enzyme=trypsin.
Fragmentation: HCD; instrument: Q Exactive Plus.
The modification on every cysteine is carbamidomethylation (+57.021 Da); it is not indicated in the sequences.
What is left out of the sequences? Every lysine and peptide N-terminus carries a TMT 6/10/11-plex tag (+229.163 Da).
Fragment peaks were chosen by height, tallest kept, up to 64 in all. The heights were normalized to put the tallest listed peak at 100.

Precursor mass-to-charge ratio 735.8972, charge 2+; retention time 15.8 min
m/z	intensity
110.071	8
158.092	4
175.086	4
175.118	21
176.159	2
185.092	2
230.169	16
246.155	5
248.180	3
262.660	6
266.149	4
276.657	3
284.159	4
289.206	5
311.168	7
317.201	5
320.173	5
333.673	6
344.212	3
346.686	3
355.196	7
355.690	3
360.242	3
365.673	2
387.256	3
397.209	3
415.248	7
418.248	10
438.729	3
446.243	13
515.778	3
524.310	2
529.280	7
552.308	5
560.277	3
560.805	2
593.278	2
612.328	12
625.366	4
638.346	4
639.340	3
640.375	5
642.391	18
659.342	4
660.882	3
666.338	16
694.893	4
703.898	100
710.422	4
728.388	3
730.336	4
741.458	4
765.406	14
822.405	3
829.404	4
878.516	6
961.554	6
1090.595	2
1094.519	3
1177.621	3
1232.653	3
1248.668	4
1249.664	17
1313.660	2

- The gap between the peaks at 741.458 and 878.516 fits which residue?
  The gap amounts to 137.058; the matching residue is histidine (H) at residue mass 137.059.

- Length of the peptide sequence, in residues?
  Residue count: 11.

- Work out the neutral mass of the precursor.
  (m/z − 1.00728) × 2 = 1469.780 Da.

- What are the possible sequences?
  SEM[+15.9949]HVPSVALR
Confidence: 0.98

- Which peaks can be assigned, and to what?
  110.07 (imm(H)), 158.09 (y(1)-17), 175.12 (y(1)), 230.17 (intact tag), 266.15 (int(VPS-18)), 284.16 (int(VPS)), 289.21 (a(1)), 317.20 (b(1)), 355.20 (int(PSVA)), 418.25 (a(2)), 446.24 (b(2)), 529.28 (b(3)-64), 593.28 (b(3)), 625.37 (y(6)-17), 642.39 (y(6)), 666.34 (b(4)-64), 703.90 (prec-64^2), 730.34 (b(4)), 741.46 (y(7)), 765.41 (b(5)-64), 829.40 (b(5)), 878.52 (y(8)), 961.55 (y(9)-64), 1090.60 (y(10)-64)

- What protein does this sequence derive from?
  Phosphatidylinositol 4,5-bisphosphate 3-kinase catalytic subunit delta isoform (Pik3cd, O35904), residues 652 to 662 (shared; other genes: 1).

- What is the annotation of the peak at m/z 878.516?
  At m/z 878.516: y(8), corresponding to the last 8 residues (HVPSVALR), charge 1+.

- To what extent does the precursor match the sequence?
  Calculated m/z: 735.9004; error: -4.4 ppm.